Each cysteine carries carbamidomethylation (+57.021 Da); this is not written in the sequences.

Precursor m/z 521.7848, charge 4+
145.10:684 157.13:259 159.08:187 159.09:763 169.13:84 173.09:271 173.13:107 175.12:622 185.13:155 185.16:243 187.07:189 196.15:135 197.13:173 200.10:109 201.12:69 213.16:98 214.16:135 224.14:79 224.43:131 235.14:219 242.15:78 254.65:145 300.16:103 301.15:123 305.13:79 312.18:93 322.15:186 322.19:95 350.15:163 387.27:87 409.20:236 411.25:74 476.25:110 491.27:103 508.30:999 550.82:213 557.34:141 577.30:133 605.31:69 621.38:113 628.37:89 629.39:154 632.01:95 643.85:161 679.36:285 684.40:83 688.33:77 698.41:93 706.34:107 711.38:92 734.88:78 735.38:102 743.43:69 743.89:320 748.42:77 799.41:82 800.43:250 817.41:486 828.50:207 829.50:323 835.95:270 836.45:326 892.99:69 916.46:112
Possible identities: {"TAQLALEAADRHWIPVHR": "confident"}
Formula: C93H146N30O25; Precursor error: +1.2 ppm; Intensity explained: 61%; Bond coverage: 13 of 17; Species: Streptomyces peucetius
What each peak is:
145.10 684 a2
157.13 259 LA-28 internal
159.08 187 AD-28 internal
159.09 763 imm(W)
169.13 84 PV-28 internal
173.09 271 b2
173.13 107 unknown
175.12 622 y1
185.13 155 LA internal
185.16 243 unknown
187.07 189 AD internal
196.15 135 unknown
197.13 173 PV internal
200.10 109 AQ internal
201.12 69 unknown
213.16 98 unknown
214.16 135 QL-28 internal
224.14 79 unknown
224.43 131 unknown
235.14 219 unknown
242.15 78 QL internal
254.65 145 y4^2
300.16 103 unknown
301.15 123 b3
305.13 79 unknown
312.18 93 y2
322.15 186 unknown
322.19 95 unknown
350.15 163 unknown
387.27 87 unknown
409.20 236 unknown
411.25 74 y3
476.25 110 unknown
491.27 103 y4-17
508.30 999 y4
550.82 213 y8^2
557.34 141 unknown
577.30 133 unknown
605.31 69 unknown
621.38 113 y5
628.37 89 unknown
629.39 154 unknown
632.01 95 unknown
643.85 161 y10^2
679.36 285 y11^2
684.40 83 unknown
688.33 77 unknown
698.41 93 unknown
706.34 107 unknown
711.38 92 unknown
734.88 78 y12-18^2
735.38 102 y12-17^2
743.43 69 unknown
743.89 320 y12^2
748.42 77 unknown
799.41 82 unknown
800.43 250 y13^2
817.41 486 unknown
828.50 207 unknown
829.50 323 unknown
835.95 270 y14^2
836.45 326 y14^2 M+1
892.99 69 unknown
916.46 112 unknown

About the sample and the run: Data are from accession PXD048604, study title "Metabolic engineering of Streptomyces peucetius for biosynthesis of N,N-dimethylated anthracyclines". The sample was taken from Streptomyces peucetius subsp. caesius. Proteolytic enzyme: trypsin. Fragmentation was carried out by HCD, with Q Exactive HF as the instrument.